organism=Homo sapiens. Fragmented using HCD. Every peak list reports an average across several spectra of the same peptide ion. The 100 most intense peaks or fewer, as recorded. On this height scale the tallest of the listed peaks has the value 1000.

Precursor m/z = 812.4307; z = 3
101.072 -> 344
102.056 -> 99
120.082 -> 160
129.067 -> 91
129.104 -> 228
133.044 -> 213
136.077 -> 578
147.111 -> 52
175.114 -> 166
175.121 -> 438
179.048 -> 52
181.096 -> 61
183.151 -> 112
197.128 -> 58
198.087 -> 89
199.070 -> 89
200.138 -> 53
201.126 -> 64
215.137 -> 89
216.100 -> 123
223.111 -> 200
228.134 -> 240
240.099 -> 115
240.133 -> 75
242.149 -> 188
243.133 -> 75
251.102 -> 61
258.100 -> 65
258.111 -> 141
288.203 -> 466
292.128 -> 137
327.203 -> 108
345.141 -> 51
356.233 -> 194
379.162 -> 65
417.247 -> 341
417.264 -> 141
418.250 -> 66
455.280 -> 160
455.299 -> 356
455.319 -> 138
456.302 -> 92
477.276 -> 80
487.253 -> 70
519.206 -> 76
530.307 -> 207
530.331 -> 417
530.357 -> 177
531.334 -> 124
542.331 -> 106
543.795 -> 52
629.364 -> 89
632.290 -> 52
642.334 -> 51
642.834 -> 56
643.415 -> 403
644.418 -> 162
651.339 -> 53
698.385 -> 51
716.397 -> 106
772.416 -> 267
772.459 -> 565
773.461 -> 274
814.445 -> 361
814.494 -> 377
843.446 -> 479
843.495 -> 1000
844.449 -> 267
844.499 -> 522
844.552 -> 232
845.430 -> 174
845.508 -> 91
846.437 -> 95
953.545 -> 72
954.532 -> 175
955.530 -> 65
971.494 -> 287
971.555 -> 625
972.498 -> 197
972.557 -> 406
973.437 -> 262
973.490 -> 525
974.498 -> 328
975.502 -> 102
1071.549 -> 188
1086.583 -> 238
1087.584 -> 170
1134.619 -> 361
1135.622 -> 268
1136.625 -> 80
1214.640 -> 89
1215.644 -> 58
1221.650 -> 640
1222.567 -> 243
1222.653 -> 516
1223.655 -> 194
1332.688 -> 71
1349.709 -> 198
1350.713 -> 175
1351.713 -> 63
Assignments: imm. Q 101.072; imm. E 102.056; imm. Y 136.077; y1 175.121; int(QS-H2O) 198.087; int(QV-CO) 200.138; int(EI-CO) 215.137; int(QS) 216.100; int(SY-CO) 223.111; int(QV) 228.134; int(EQ-H2O) 240.099; b2-NH3 240.133; int(QL) 242.149; int(EI) 243.133; int(SY) 251.102; int(EQ) 258.111; y2 288.203; int(YQ) 292.128; int(QVV) 327.203; int(SEQ) 345.141; b3 356.233; int(QSY) 379.162; y3 417.247; y3 M+1 418.250; b4 455.299; b4 M+1 456.302; y8-H2O++ 477.276; b9++ 487.253; y4 530.331; y4 M+1 531.334; b5 542.331; b10++ 543.795; b6 629.364; b12-H2O++ 642.334; b12-H2O++ M+1 642.834; y5 643.415; y5 M+1 644.418; b12++ 651.339; b7-H2O 698.385; b7 716.397; y6 772.459; y6 M+1 773.461; y7 843.495; y7 M+1 844.499; b8 845.430; y7 M+2 845.508; b8 M+1 846.437; y8-H2O 953.545; y8-NH3 954.532; y8-NH3 M+1 955.530; y8 971.555; y8 M+1 972.557; b9 973.490; b9 M+1 974.498; b9 M+2 975.502; b10 1086.583; b10 M+1 1087.584; y9 1134.619; y9 M+1 1135.622; y9 M+2 1136.625; b11 1214.640; b11 M+1 1215.644; y10 1221.650; y10 M+1 1222.653; y10 M+2 1223.655; y11-NH3 1332.688; y11 1349.709; y11 M+1 1350.713; y11 M+2 1351.713
Best candidate: KQVVSSSEQLQSYQAEIIELR [99%]
Formula: C105H175N29O37
Calculated mass: 2434.2704 Da
Explained intensity: 73%
Backbone bonds with an ion: 18 of 20
Stretches of unproven order: K1-V3